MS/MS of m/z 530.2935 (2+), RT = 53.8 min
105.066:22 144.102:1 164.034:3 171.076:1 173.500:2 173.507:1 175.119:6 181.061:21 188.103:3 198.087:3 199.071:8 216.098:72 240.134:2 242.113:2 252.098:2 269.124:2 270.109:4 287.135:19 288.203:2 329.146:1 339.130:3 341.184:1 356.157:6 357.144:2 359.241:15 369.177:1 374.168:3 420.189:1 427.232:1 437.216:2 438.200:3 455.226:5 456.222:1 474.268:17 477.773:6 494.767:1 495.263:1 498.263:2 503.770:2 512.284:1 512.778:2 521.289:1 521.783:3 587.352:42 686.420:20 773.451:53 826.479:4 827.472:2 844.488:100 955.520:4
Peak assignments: 175.12 is y1+ +R, 288.20 is y2+ +I, 359.24 is y3+ +A, 474.27 is y4+ +D, 587.35 is y5+ +L, 686.42 is y6+ +V, 773.45 is y7+ +S, 844.49 is y8+ +A, 216.10 is b2+ +SQ, 287.14 is b3+ +A, 374.17 is b4+ +S, 826.48 is y8-H2O+, 955.52 is y9-NH3+, 477.77 is y9-H2O++, 198.09 is b2-H2O+, 199.07 is b2-NH3+, 269.12 is b3-H2O+, 270.11 is b3-NH3+, 356.16 is b4-H2O+, 357.14 is b4-NH3+, 455.23 is b5-H2O+, 188.10 is a2+, 521.29 is precursor-H2O++, 521.78 is precursor-NH3++
Peptide call: SQASVLDAIR - high, 99%
Chemical formula: C44H78N14O16 | Theoretical neutral mass: 1058.5720 Da | Error: +0.4 ppm | Matched intensity: 83% | Precursor neutral mass: 1058.572 Da | Residues the ladder does not order: S1-Q2

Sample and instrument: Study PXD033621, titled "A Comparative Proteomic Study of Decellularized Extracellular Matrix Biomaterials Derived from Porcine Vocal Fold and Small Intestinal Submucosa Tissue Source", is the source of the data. This sample is of Sus scrofa origin. Recorded for this sample: material: small intestinal submucosa; treatment: decellularized (commercial). Proteins were cut into peptides with trypsin. These spectra were measured on Orbitrap Fusion.